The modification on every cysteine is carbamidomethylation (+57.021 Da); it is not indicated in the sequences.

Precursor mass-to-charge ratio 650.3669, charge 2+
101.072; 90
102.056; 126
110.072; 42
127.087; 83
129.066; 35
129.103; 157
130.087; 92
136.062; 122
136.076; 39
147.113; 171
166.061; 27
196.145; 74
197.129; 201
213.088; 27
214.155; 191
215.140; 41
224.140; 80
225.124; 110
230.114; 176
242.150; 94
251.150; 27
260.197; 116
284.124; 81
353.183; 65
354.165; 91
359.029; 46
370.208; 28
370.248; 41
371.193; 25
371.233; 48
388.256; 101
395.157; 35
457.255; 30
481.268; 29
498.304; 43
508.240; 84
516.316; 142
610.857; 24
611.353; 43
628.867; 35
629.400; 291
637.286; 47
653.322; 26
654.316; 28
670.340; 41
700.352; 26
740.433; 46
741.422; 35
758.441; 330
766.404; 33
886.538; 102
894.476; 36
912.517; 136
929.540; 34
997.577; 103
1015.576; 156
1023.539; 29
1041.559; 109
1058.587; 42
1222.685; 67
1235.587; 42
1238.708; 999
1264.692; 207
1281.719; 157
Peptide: QLEK[Carbamyl]ELQQLK
Conf.: probable
Modifications: carbamylation on K4; Formula: C56H98N16O19; Calculated mass: 1298.7194 Da; Explained intensity: 47%; Precursor neutral mass: 1298.719 Da; Stretches of unproven order: Q1-L2
Peak annotations:
101.072; 90 (a1)
102.056; 126 (E immonium)
110.072; 42 (?)
127.087; 83 (?)
129.066; 35 (?)
129.103; 157 (y1-H2O)
130.087; 92 (y1-NH3)
136.062; 122 (?)
136.076; 39 (?)
147.113; 171 (y1)
166.061; 27 (?)
196.145; 74 (?)
197.129; 201 (?)
213.088; 27 (?)
214.155; 191 (a2)
215.140; 41 (?)
224.140; 80 (b2-H2O)
225.124; 110 (b2-NH3)
230.114; 176 (?)
242.150; 94 (b2)
251.150; 27 (?)
260.197; 116 (y2)
284.124; 81 (?)
353.183; 65 (b3-H2O)
354.165; 91 (b3-NH3)
359.029; 46 (?)
370.208; 28 (internal LQQ)
370.248; 41 (y3-H2O)
371.193; 25 (b3)
371.233; 48 (y3-NH3)
388.256; 101 (y3)
395.157; 35 (?)
457.255; 30 (?)
481.268; 29 (?)
498.304; 43 (y4-H2O)
508.240; 84 (?)
516.316; 142 (y4)
610.857; 24 (?)
611.353; 43 (?)
628.867; 35 (?)
629.400; 291 (y5)
637.286; 47 (?)
653.322; 26 (b5-H2O)
654.316; 28 (b5-NH3)
670.340; 41 (?)
700.352; 26 (?)
740.433; 46 (y6-H2O)
741.422; 35 (y6-NH3)
758.441; 330 (y6)
766.404; 33 (b6-H2O)
886.538; 102 (?)
894.476; 36 (b7-H2O)
912.517; 136 (y7-NH3)
929.540; 34 (y7)
997.577; 103 (?)
1015.576; 156 (?)
1023.539; 29 (?)
1041.559; 109 (y8-NH3)
1058.587; 42 (y8)
1222.685; 67 (?)
1235.587; 42 (?)
1238.708; 999 (?)
1264.692; 207 (?)
1281.719; 157 (?)

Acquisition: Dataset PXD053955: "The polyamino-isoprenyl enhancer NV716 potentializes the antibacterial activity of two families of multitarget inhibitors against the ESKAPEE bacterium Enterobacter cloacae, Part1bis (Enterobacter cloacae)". Sample: Enterobacter cloacae. Sample details: strain: ATCC 23355; material: cell lysate; extract: streptavidin enrichment of click-labelled proteins. The protein sample was treated with trypsin for digestion. The spectra were recorded on Q Exactive Plus. Charge deconvolution was applied to those fragments whose charge was readable.